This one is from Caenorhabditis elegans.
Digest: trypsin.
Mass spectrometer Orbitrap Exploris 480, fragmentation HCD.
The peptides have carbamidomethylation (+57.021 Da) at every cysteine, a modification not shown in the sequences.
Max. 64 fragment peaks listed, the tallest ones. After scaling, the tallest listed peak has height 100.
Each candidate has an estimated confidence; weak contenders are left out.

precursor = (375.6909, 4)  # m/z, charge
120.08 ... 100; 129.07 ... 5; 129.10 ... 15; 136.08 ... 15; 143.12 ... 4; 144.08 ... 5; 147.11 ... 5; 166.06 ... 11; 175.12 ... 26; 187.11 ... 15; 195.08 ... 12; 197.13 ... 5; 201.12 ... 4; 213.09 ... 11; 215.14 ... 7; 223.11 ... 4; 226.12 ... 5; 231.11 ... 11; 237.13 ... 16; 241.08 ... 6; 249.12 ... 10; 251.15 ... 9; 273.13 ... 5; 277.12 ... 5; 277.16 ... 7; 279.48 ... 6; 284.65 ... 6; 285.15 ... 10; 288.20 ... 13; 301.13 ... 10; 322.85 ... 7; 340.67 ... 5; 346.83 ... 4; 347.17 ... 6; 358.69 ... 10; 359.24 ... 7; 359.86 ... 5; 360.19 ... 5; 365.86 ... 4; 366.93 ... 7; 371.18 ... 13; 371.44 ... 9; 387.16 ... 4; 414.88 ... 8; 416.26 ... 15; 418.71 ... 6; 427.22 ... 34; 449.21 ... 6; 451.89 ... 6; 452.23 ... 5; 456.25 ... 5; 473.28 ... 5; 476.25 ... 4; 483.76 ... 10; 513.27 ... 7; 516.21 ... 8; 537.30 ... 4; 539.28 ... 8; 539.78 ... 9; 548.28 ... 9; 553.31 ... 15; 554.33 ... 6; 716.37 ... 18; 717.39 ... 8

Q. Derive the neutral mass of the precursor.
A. Take the m/z, subtract 1.00728, multiply what remains by 4, and you get 1498.734 Da.

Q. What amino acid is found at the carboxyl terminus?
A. Arginine (R)

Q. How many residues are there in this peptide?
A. It contains 11 residues.

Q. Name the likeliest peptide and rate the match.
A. QEFEIHYHQIR - 0.99

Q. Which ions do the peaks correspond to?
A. imm F = 120.08; imm Y = 136.08; y1 = 175.12; b2-NH3 = 241.08; IH internal = 251.15; HY-CO internal = 273.13; y4²⁺ = 277.16; y6³⁺ = 285.15; y2 = 288.20; HY internal = 301.13; y7³⁺ = 322.85; y5²⁺ = 358.69; y8³⁺ = 365.86; precursor-H2O⁴⁺ = 371.18; precursor-NH3⁴⁺ = 371.44; b3-H2O = 387.16; y9³⁺ = 414.88; y3 = 416.26; y6-NH3²⁺ = 418.71; y6²⁺ = 427.22; y7²⁺ = 483.76; b4-H2O = 516.21; y8-H2O²⁺ = 539.28; y8-NH3²⁺ = 539.78; y8²⁺ = 548.28; y4 = 553.31; y5 = 716.37

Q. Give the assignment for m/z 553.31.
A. It is y4 at m/z 553.31: the last 4 residues (HQIR), charge 1+.

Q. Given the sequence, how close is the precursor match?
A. Using the theoretical m/z of 375.6902, one obtains an error of +1.9 ppm.

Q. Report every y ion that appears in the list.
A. y1, y2, y3, y4, y5, y6, y7, y8 and y9.